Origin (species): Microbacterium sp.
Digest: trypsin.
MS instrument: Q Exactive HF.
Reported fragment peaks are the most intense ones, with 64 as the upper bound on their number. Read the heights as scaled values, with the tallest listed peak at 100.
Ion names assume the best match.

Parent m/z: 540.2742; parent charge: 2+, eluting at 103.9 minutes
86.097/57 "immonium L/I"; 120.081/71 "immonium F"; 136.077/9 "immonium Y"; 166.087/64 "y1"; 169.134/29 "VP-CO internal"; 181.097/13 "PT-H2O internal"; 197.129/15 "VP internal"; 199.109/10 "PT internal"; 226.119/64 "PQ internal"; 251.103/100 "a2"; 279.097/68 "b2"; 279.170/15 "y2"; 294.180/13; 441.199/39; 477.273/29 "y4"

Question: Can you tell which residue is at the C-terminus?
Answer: Phenylalanine, F.

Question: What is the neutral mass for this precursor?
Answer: It is 1078.534 Da, since (m/z − 1.00728) × 2 gives that value.

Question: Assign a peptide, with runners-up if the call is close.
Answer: DYVPQPTLF
Probability correct: 99%